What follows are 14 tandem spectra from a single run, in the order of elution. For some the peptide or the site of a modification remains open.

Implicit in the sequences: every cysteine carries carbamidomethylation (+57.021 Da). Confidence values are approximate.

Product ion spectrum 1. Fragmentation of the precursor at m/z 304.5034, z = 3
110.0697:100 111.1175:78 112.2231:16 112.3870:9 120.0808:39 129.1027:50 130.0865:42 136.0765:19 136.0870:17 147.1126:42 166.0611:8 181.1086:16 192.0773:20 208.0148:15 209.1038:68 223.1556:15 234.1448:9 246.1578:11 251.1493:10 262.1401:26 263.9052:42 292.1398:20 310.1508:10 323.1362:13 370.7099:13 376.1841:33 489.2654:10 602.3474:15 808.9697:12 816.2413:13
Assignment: TAHILNDK
Chance of being right: 95%
Intensity explained: 44%
Source protein: Trans-2-enoyl-CoA reductase [NADH] (fabV, S5ZPF0)
Neutral mass: 910.488 Da
Matched peaks:
| m/z | ion |
|---|---|
| 110.07 | immonium H |
| 129.10 | y1-H2O |
| 130.09 | y1-NH3 |
| 147.11 | y1 |
| 262.14 | y2 |
| 292.14 | b3-H2O |
| 310.15 | b3 |
| 376.18 | y3 |
| 489.27 | y4 |
| 602.35 | y5 |

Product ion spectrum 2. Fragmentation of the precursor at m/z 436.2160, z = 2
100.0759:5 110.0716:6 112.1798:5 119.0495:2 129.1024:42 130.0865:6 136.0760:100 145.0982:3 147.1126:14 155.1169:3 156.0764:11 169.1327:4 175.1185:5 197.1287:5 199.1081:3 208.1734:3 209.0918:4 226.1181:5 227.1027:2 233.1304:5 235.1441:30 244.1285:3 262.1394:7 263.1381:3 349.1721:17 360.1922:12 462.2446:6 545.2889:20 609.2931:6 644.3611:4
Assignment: YVM(ox)LSDK
Chance of being right: 75%
Neutral mass: 870.417 Da
Matched peaks:
| m/z | ion |
|---|---|
| 129.10 | y1-H2O |
| 130.09 | y1-NH3 |
| 136.08 | immonium Y |
| 147.11 | y1 |
| 235.14 | a2 |
| 244.13 | y2-H2O |
| 262.14 | y2 |
| 263.14 | b2 |
| 349.17 | y3 |
| 360.19 | internal-VM(ox)L |
| 545.29 | y5-CH4SO |
| 609.29 | y5 |
| 644.36 | y6-CH4SO |

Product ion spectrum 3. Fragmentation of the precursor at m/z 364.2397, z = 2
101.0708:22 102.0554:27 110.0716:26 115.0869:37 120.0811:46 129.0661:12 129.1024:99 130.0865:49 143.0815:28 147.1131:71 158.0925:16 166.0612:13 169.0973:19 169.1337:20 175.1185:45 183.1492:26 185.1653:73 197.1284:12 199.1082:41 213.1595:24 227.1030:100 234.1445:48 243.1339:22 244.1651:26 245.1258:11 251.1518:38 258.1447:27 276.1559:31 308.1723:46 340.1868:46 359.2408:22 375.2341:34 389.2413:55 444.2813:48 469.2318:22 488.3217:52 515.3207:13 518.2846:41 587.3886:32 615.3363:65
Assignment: VLAPISK
Chance of being right: 75%
Neutral mass: 726.465 Da
Matched peaks:
| m/z | ion |
|---|---|
| 129.10 | y1-H2O |
| 130.09 | y1-NH3 |
| 147.11 | y1 |
| 185.17 | a2 |
| 213.16 | b2 |
| 234.14 | y2 |
| 444.28 | y4 |
| 515.32 | y5 |

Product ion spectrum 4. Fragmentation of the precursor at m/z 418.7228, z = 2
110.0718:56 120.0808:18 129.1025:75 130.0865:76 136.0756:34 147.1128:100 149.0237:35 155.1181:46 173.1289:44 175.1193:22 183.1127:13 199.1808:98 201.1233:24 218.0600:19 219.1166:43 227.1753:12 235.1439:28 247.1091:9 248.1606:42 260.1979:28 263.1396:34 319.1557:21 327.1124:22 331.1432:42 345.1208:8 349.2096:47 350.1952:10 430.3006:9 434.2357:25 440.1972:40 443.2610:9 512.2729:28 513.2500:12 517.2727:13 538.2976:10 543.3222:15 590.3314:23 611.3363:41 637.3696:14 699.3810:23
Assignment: M(ox)VCGLIK
Chance of being right: 75%
Neutral mass: 835.431 Da
Matched peaks:
| m/z | ion |
|---|---|
| 129.10 | y1-H2O |
| 130.09 | y1-NH3 |
| 147.11 | y1 |
| 183.11 | b2-CH4SO |
| 219.12 | a2 |
| 247.11 | b2 |
| 260.20 | y2 |
| 331.14 | internal-CGL |
| 430.30 | y4 |
| 513.25 | b5-CH4SO |
| 590.33 | y5 |

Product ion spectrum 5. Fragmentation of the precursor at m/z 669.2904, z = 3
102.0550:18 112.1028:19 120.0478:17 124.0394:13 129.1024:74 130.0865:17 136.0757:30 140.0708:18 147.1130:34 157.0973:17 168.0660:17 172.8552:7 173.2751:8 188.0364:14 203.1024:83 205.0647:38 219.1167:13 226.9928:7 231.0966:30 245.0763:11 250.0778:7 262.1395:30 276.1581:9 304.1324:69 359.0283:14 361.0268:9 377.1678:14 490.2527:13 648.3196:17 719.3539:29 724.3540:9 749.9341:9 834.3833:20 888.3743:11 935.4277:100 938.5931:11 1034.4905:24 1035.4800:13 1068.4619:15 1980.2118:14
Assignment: TEDEDGYKTENGYDLEK
Chance of being right: 90%
Intensity explained: 34%
Source protein: Lipoprotein (TPE_1955, S6A8U3)
Neutral mass: 2004.849 Da
Matched peaks:
| m/z | ion |
|---|---|
| 102.06 | immonium E |
| 129.10 | y1-H2O |
| 130.09 | y1-NH3 |
| 136.08 | immonium Y |
| 147.11 | y1 |
| 203.10 | a2 |
| 231.10 | b2 |
| 276.16 | y2 |
| 724.35 | y6 |
| 888.37 | y15 2+ |
Probably co-isolated: VGM(ox)VTDAGTIDDK (2+, m/z 669.32): b2 157.10, y2 262.14, b3 304.13, y3 377.17, y4 490.25, y6 648.32, y7 719.35, y8 834.38, y9 935.43

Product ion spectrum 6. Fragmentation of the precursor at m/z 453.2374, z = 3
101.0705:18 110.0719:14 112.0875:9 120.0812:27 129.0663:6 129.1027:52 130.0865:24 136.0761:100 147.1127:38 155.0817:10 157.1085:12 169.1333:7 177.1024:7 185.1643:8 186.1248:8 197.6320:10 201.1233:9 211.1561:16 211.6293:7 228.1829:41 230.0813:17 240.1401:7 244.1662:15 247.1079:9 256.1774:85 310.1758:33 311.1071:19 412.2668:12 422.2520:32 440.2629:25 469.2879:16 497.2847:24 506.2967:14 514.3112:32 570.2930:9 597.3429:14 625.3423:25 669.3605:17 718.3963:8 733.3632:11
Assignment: RVDKSM(ox)YLAMK
Chance of being right: 35%
Neutral mass: 1356.690 Da
Matched peaks:
| m/z | ion |
|---|---|
| 112.09 | immonium R-NH3 |
| 129.10 | y1-H2O |
| 130.09 | y1-NH3 |
| 136.08 | immonium Y |
| 147.11 | y1 |
| 177.10 | b3-H2O 2+ |
| 228.18 | a2 |
| 256.18 | b2 |
| 625.34 | y5 |
| 733.36 | b6 |

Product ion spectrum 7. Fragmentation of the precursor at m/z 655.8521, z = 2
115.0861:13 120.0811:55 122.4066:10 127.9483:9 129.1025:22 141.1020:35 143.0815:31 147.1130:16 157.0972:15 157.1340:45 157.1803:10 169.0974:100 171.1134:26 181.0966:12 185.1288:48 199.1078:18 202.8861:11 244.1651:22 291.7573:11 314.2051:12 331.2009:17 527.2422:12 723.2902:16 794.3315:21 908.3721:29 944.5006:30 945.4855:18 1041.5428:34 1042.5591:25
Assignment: APTPSAAAELASPK
Chance of being right: 90%
Intensity explained: 40%
Source protein: Exodeoxyribonuclease 7 large subunit (xseA, S5ZJL3)
Neutral mass: 1309.690 Da
Matched peaks:
| m/z | ion |
|---|---|
| 129.10 | y1-H2O |
| 141.10 | a2 |
| 147.11 | y1 |
| 169.10 | b2 |
| 244.17 | y2 |
| 331.20 | y3 |
| 527.24 | internal-PSAAAE |
| 944.50 | y10 |
| 1041.54 | y11 |

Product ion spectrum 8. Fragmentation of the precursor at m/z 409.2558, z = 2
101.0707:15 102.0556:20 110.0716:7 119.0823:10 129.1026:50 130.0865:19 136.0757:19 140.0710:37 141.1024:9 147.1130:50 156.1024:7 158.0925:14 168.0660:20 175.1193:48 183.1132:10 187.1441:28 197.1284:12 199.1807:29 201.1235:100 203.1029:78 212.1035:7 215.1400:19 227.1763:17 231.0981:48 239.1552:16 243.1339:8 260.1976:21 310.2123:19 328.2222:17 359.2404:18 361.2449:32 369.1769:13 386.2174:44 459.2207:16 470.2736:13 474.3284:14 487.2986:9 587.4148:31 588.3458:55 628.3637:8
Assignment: TELITIK
Chance of being right: 95%
Intensity explained: 40%
Source protein: Uncharacterized protein (TPE_1204, S6A8E7)
Neutral mass: 816.497 Da
Matched peaks:
| m/z | ion |
|---|---|
| 102.06 | immonium E |
| 129.10 | y1-H2O |
| 130.09 | y1-NH3 |
| 147.11 | y1 |
| 203.10 | a2 |
| 231.10 | b2 |
| 260.20 | y2 |
| 310.21 | internal-LIT-H2O |
| 328.22 | internal-LIT |
| 361.24 | y3 |
| 474.33 | y4 |
| 587.41 | y5 |

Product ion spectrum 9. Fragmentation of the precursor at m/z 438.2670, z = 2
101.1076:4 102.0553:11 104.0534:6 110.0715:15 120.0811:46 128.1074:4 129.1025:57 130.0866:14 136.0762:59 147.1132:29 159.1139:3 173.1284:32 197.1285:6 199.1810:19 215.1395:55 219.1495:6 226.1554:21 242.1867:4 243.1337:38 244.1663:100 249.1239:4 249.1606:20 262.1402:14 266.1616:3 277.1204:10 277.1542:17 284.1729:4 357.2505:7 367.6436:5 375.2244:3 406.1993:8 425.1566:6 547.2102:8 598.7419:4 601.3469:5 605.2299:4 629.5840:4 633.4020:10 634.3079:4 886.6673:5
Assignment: not identified
Neutral mass: 874.519 Da

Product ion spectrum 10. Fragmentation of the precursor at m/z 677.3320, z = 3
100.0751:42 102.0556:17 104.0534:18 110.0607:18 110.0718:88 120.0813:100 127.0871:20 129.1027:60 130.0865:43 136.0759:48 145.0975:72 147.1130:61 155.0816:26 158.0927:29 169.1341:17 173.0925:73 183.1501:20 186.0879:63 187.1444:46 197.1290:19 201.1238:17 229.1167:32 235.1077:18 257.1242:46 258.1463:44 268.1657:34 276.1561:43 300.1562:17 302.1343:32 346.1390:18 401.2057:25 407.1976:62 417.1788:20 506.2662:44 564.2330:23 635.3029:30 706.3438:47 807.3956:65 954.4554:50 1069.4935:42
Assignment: no confident match
Neutral mass: 2028.974 Da
Seems to contain ions of: ATLDFTAEVMEK (2+, m/z 677.83): y1 147.11, b2 173.09, y2 276.16, b4 401.21, y3 407.20, y4 506.27, y5 635.30, y6 706.34, y7 807.40, y8 954.46, y9 1069.49

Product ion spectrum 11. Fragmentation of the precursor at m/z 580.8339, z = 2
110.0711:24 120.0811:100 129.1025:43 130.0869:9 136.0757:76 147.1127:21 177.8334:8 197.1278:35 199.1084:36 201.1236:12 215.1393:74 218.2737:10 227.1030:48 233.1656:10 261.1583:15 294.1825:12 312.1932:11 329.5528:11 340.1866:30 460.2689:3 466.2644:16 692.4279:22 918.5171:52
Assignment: ELPEIITAFK
Chance of being right: 95%
Intensity explained: 70%
Source protein: Methyltransferase (TPE_1990, S6A8V0)
Neutral mass: 1159.653 Da
Matched peaks:
| m/z | ion |
|---|---|
| 120.08 | immonium F |
| 129.10 | y1-H2O |
| 130.09 | y1-NH3 |
| 147.11 | y1 |
| 199.11 | internal-PE-CO |
| 215.14 | a2 |
| 227.10 | internal-PE |
| 294.18 | y2 |
| 312.19 | a3 |
| 340.19 | b3 |
| 466.26 | y4 |
| 692.43 | y6 |
| 918.52 | y8 |

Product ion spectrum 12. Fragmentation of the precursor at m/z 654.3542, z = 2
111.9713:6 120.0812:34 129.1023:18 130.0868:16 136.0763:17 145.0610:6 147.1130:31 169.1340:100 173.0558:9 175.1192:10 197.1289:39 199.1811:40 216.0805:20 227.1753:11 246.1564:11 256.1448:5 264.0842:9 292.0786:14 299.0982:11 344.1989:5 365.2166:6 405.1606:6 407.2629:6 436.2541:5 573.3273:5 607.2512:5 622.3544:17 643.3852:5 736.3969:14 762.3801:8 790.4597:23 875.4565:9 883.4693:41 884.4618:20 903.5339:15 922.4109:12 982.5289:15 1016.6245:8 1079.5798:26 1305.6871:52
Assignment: CMIIFINQLR
Chance of being right: 45%
Runners-up: CMIIFINQIR (prob. 45%)
These differ only by I and L, which have the same mass.
Neutral mass: 1306.694 Da
Matched peaks for the first candidate:
| m/z | ion |
|---|---|
| 120.08 | immonium F |
| 175.12 | y1 |
| 264.08 | a2 |
| 292.08 | b2 |
| 405.16 | b3 |
| 643.39 | y5 |
| 790.46 | y6 |
| 903.53 | y7 |
| 1016.62 | y8 |
Probably co-isolated: ILPVFNSGAFIK (2+, m/z 653.38): y1 147.11, b2 227.18, y3 407.26, y6 622.35, y7 736.40, y8 883.47, y9 982.53

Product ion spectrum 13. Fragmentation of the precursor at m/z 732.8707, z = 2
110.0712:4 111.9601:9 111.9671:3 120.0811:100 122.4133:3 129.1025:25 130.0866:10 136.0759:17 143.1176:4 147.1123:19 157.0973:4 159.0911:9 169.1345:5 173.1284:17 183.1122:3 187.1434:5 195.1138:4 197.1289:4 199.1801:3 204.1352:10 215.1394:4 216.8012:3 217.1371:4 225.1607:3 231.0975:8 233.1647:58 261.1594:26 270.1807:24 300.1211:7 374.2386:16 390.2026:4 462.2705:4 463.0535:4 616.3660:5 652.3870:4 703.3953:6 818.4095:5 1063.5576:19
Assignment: FLEAWDSEIGLGK
Chance of being right: 90%
Intensity explained: 62%
Source protein: Uncharacterized protein (TPE_1941, S5ZVS3)
Neutral mass: 1463.727 Da
Matched peaks:
| m/z | ion |
|---|---|
| 120.08 | immonium F |
| 129.10 | y1-H2O |
| 130.09 | y1-NH3 |
| 147.11 | y1 |
| 159.09 | immonium W |
| 204.14 | y2 |
| 233.16 | a2 |
| 261.16 | b2 |
| 374.24 | y4 |
| 390.20 | b3 |
| 616.37 | y6 |
| 703.40 | y7 |

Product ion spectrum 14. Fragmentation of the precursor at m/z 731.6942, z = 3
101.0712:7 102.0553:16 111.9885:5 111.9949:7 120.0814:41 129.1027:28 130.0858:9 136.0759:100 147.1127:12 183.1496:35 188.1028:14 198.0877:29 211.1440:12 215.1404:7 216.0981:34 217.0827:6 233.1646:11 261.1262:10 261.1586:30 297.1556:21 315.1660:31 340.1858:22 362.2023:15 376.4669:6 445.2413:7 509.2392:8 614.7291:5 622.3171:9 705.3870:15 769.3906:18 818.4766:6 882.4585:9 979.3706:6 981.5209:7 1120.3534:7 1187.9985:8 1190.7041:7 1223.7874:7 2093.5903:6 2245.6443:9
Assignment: no peptide assigned
Neutral mass: 2192.061 Da

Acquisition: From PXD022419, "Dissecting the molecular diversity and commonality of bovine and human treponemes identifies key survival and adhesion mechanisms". Sample details: organism: Treponema pedis; material: cell pellet. Proteolysis was carried out with trypsin. Spectra from Q Exactive.